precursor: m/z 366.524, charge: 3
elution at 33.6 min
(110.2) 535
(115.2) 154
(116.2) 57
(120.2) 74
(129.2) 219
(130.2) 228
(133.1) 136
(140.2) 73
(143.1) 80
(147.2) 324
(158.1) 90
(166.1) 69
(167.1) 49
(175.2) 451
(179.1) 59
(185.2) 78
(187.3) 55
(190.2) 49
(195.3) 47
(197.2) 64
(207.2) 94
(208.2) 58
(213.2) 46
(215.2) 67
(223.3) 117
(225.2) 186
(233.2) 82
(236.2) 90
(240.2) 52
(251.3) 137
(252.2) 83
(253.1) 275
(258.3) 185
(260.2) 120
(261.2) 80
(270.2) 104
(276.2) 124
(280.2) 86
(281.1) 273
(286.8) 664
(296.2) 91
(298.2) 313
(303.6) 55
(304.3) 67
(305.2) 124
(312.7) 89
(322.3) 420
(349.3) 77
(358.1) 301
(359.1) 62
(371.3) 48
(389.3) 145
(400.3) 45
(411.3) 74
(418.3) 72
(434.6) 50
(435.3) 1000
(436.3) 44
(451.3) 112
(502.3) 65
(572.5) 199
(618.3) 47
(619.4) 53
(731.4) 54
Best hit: AASHLNDELK
Chance of being right: 99%
Explained intensity: 21%
Bonds covered: 6 of 9
Measured neutral mass: 1096.550 Da
Stretches of unproven order: S3-H4, N6-D7
Peak labels: 147.2 (y1); 260.2 (y2); 389.3 (y3); 618.3 (y5); 731.4 (y6); 143.1 (b2); 129.2 (y1-18); 130.2 (y1-17); 371.3 (y3-18); 115.2 (a2); 110.2 (immonium H)

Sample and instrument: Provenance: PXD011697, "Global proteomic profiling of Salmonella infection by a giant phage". Sample from Salmonella phage SPN3US. Sample details: material: cells; medium: M9CA medium with glucose. The peptides come from proteins digested with trypsin. Measurements were performed with Orbitrap Fusion Lumos as the instrument. The fragment scans are low resolution (about ±0.5 m/z).